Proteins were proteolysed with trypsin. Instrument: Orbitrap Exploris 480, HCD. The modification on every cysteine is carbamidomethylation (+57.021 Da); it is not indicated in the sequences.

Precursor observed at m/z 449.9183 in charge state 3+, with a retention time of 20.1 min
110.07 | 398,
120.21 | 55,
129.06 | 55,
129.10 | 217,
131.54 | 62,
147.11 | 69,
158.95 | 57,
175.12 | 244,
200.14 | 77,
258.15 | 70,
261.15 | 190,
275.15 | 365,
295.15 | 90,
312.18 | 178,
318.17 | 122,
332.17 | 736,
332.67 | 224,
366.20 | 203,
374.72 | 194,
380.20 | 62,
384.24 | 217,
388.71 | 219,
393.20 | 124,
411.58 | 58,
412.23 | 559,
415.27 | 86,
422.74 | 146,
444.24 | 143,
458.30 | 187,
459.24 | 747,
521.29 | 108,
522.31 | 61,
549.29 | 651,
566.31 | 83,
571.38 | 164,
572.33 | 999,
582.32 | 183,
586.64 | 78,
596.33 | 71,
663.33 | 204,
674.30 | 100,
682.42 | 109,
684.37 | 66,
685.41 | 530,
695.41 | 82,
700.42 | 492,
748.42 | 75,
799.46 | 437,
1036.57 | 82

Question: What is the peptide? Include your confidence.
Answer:
#1 RPSAHNLLFHR | 99%

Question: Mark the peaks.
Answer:
ion	m/z
H immonium	110.07
y1	175.12
b5(2+)	275.15
y2-NH3	295.15
y2	312.18
b6(2+)	332.17
b7-NH3(2+)	380.20
a4	384.24
b7(2+)	388.71
b4	412.23
prec-NH3(3+)	444.24
y3	459.24
a5	521.29
b5	549.29
y4	572.33
y10(2+)	596.33
b6	663.33
y5	685.41
y6	799.46
b9	1036.57